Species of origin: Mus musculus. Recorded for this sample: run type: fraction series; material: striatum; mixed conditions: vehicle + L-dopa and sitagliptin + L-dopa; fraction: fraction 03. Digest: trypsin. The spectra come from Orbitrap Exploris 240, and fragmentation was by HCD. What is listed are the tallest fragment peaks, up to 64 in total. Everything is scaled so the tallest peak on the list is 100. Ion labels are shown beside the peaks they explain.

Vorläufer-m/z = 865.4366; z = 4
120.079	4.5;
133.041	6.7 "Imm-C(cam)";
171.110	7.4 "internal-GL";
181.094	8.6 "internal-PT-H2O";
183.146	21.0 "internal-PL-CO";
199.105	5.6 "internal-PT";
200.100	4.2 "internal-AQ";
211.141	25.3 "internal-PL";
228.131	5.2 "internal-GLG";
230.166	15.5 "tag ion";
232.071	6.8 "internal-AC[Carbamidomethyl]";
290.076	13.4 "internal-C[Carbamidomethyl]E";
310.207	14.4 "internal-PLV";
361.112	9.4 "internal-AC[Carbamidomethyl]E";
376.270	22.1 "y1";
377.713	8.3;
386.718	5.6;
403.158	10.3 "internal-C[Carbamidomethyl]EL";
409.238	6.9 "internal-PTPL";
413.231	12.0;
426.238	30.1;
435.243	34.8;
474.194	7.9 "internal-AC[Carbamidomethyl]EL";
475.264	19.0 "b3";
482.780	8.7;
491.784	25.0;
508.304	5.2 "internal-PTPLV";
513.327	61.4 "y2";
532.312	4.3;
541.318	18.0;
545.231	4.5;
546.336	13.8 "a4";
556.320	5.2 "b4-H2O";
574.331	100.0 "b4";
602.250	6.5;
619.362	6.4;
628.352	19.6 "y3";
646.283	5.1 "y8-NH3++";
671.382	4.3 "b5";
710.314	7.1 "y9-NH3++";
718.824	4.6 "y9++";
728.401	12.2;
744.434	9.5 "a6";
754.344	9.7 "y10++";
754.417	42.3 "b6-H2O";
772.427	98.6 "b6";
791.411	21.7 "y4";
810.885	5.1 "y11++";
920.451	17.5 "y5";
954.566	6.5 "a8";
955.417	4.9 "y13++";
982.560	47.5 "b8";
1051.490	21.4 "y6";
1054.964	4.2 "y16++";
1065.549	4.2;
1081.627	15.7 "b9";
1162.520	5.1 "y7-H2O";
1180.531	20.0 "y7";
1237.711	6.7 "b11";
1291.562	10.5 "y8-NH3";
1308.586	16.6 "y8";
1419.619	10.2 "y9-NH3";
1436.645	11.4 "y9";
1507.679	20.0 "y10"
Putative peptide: [TMT6plex]-SGTVPTPLVVGLGAAC[Carbamidomethyl]ELAQQEMEYDHK[TMT6plex]
Est. probability: 99%
Mods: a TMT 6/10/11-plex tag on the N-terminus, carbamidomethylation on C16 and a TMT 6/10/11-plex tag on K28; Error: -13.1 ppm; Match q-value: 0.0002; Protein match: Cysteine desulfurase (Nfs1, Q9Z1J3); Position in protein: 295-322; Protein's organism: Mus musculus; Neutral mass: 3457.717 Da